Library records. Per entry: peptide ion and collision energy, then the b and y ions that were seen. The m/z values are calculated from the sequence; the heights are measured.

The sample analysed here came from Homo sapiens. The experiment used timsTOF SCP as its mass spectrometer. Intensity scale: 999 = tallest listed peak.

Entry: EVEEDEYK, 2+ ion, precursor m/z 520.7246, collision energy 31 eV
683.288   999 <y5+> | 310.176   900 <y2+> | 554.246   625 <y4+> | 812.331   479 <y6+> | 439.219   327 <y3+> |
229.118   247 <b2+> | 911.399   203 <y7+> | 602.230   165 <b5+>

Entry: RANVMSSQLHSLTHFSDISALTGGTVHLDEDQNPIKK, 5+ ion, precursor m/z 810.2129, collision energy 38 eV
441.257   999 <b4+> | 494.256   979 <b9++> | 662.843   809 <b12++> | 1148.579   697 <b21++> | 330.168   692 <b6++> |
797.415   661 <y14++> | 1068.568   625 <y20++> | 727.446   579 <y6+> | 874.420   559 <b8+> | 668.846   538 <y11++> |
876.450   507 <y16++> | 956.460   471 <b17++> | 572.297   451 <b5+> | 1013.002   451 <b18++> | 562.785   410 <b10++> |
825.926   400 <y15++> | 600.317   394 <y10++> | 968.510   384 <y18++> | 485.345   374 <y4+> | 1169.598   374 <y22++> |
1092.037   333 <b20++> | 781.896   328 <b14++> | 1012.026   307 <y19++> | 275.208   287 <y2+> | 842.473   282 <y7+> |
599.388   277 <y5+> | 1086.543   190 <y9+> | 932.992   159 <y17++> | 1311.661   154 <y24++>

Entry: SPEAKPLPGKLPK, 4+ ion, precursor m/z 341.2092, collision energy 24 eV
357.250   999 <y3+> | 723.404   979 <b7+> | 314.135   910 <b3+> | 485.345   722 <y4+> | 639.419   692 <y6+> |
542.366   633 <y5+> | 244.166   613 <y2+> | 608.358   307 <b12++>

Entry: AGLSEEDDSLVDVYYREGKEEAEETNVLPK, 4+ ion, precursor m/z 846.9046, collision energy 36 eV
971.439   999 <b17++> | 244.166   941 <y2+> | 929.494   649 <y8+> | 458.225   583 <b5+> | 702.294   558 <b7+> |
1184.587   491 <y20++> | 1135.053   408 <y19++> | 587.267   391 <b6+> | 671.409   366 <y6+> | 904.353   358 <b9+> |
1258.616   350 <y11+> | 1000.531   175 <y9+> | 1619.749   75 <b29++>

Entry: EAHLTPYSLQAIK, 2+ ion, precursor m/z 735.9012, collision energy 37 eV
338.146   999 <b3+> | 552.278   743 <b5+> | 451.230   574 <b4+> | 572.377   429 <y5+> | 459.293   409 <y4+> |
812.394   405 <b7+> | 899.426   326 <b8+> | 1020.572   310 <y9+> | 659.409   301 <y6+> | 331.234   210 <y3+> |
1140.568   190 <b10+> | 919.525   120 <y8+> | 1133.656   45 <y10+>

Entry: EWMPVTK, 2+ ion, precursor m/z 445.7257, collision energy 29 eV
444.282   999 <y4+> | 761.401   505 <y6+> | 575.322   360 <y5+> | 347.229   328 <y3+> | 316.129   254 <b2+> |
248.160   246 <y2+>

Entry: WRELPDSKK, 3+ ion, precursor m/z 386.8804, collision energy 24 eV
574.320   999 <y5+> | 585.314   664 <b4+> | 287.663   622 <y5++> | 472.230   423 <b3+> | 797.394   398 <b6+> |
477.267   394 <y4+> | 362.240   322 <y3+> | 343.188   237 <b2+>

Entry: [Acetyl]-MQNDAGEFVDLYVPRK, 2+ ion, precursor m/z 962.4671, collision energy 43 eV
400.267   999 <y3+> | 531.187   576 <b4+> | 302.117   556 <b2+> | 499.335   508 <y4+> | 890.509   402 <y7+> |
788.288   396 <b7+> | 662.398   341 <y5+> | 303.214   320 <y2+> | 775.482   293 <y6+> | 1136.646   290 <y9+> |
659.245   280 <b6+> | 989.578   262 <y8+> | 935.356   259 <b8+> | 602.224   245 <b5+> | 1034.425   228 <b9+> |
416.160   198 <b3+> | 1262.536   157 <b11+> | 1322.710   153 <y11+>

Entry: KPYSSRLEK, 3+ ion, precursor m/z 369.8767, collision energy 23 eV
490.264   999 <y8++> | 441.738   721 <y7++> | 719.405   562 <y6+> | 360.206   505 <y6++> | 481.259   454 <b8++> |
360.195   451 <b6++> | 719.383   328 <b6+> | 389.218   303 <b3+> | 882.468   285 <y7+> | 632.373   69 <y5+> |
416.737   32 <b7++>

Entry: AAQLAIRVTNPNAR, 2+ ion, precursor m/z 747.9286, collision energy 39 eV
823.515   999 <b8+> | 924.562   661 <b9+> | 672.342   478 <y6+> | 771.411   246 <y7+> | 1038.605   176 <b10+> |
455.261   141 <b5+>

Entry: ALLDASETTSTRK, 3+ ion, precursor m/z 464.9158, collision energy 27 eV
548.267   999 <y10++> | 455.235   906 <y8++> | 490.754   506 <y9++> | 604.810   406 <y11++> | 413.239   353 <b4+> |
693.389   340 <y6+> | 822.432   313 <y7+> | 347.198   283 <y6++> | 592.341   240 <y5+> | 980.501   226 <y9+> |
1095.528   190 <y10+> | 491.294   166 <y4+> | 909.464   163 <y8+>

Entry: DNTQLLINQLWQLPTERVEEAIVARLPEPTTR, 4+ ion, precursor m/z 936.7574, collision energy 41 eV
983.539   999 <y17++> | 572.267   706 <b5+> | 459.183   563 <b4+> | 331.125   481 <b3+> | 685.352   436 <b6+>